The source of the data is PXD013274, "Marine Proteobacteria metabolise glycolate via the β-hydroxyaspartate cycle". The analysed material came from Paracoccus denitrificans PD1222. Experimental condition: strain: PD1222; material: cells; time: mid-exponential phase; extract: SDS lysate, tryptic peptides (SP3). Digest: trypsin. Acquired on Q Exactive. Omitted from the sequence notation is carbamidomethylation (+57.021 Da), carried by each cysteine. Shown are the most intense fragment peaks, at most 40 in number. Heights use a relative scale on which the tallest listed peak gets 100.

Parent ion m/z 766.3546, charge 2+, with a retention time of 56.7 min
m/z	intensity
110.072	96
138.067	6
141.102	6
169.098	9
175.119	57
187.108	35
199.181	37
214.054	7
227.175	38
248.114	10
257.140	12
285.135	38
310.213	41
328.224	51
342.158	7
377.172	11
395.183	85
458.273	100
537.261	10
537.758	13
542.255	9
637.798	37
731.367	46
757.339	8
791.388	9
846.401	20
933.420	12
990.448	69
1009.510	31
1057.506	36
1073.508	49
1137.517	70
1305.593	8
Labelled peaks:
175.119 y1 +R
731.367 y7
846.401 y8 +D
933.420 y9 +S
990.448 y10 +G
1137.517 y11 +F
637.798 y12(2+) +H
395.183 b3 +AWH
542.255 b4 +F
377.172 b3-H2O
757.339 p-H2O(2+)
257.140 int HF-CO
285.135 int HF
342.158 int HFG
110.072 imm H
Top candidate: AWHFGSDGSSPLDR (strong, 90%)
Mods: none
Molecular formula: C67H94N20O22
Monoisotopic mass: 1530.6852 Da
Precursor error: +6.2 ppm
Explained intensity: 54%
Cleavages seen: 7 of 13
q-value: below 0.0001
Species: Paracoccus denitrificans
Observed mass: 1530.695 Da
Residues the ladder does not order: A1-W2, G8-D13
Probably co-isolated: ILTM[+15.9949]PANAMDPSVR (2+), giving b2 227.175, b3 328.224, y4 458.273, y10 1057.506, y12 1305.593